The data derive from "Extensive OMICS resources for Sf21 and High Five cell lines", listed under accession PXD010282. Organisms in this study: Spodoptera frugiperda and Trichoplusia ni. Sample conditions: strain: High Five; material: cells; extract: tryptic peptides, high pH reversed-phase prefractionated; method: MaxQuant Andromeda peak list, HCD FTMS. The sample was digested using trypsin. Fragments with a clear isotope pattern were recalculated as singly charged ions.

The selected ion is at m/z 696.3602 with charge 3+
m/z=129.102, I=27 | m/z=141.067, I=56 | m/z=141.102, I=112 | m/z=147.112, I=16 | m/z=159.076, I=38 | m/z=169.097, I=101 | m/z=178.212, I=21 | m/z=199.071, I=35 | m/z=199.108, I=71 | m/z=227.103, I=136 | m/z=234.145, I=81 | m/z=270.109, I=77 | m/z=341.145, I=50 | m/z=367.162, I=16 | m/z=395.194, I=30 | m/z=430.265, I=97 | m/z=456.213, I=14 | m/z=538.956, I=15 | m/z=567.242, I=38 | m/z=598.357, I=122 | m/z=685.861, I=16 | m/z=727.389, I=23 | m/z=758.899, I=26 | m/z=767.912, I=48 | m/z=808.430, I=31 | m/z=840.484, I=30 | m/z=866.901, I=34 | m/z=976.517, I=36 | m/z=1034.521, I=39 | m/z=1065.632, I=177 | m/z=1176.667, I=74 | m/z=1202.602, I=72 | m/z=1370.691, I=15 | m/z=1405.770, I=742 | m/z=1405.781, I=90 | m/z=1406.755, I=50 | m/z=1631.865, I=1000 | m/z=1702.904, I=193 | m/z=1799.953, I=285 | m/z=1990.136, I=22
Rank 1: ASEPAPEPDQPKLEPAPVSK - very high, 99%
PTMs: none; Calculated mass: 2086.0582 Da; Source protein: Src substrate cortactin isoform X1 (LOC113499222, A0A7E5W471); Protein's organism: Trichoplusia ni; Observed mass: 2086.059 Da; Stretches of unproven order: A1-S2, P8-Q10, P11-K12, L13-E14, P15-A16, P17-V18
Fragment annotation: 1631.865 (y15) | 1405.770 (y13) | 1799.953 (y17) | 1702.904 (y16) | 1065.632 (y10) | 227.103 (EP internal) | 598.357 (y6) | 141.102 (PA-CO internal) | 169.097 (PA internal) | 430.265 (y4) | 234.145 (y2) | 270.109 (b3-H2O) | 1176.667 (y11-NH3) | 199.108 (EP-CO internal) | 141.067 (b2-H2O) | 341.145 (PDQ internal) | 767.912 (y14^2) | 567.242 (PEPDQ internal) | 159.076 (b2) | 395.194 (EPAP internal) | 840.484 (y8) | 129.102 (y1-H2O) | 758.899 (y14-H2O^2) | 367.162 (b4-H2O) | 147.112 (y1) | 456.213 (b5)